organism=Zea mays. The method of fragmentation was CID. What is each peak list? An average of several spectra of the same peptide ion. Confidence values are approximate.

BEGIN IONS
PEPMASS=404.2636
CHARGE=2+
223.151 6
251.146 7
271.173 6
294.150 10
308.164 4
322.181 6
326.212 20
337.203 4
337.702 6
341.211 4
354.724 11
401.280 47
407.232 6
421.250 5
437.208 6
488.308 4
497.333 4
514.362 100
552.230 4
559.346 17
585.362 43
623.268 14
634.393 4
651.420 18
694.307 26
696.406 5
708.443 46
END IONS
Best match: VGHLLLR (99%)
Modified residues: none | Elemental formula: C37H66N12O8 | Share of listed intensity explained: 68% | Bonds covered: 4 of 6
Identified fragments:
  223.151 internal-HL-CO
  251.146 internal-HL
  271.173 y2-NH3
  294.150 b3
  308.164 internal-GHL
  326.212 y5 2+
  354.724 y6 2+
  401.280 y3
  407.232 b4
  421.250 internal-GHLL
  497.333 y4-NH3
  514.362 y4
  634.393 y5-NH3
  651.420 y5
  708.443 y6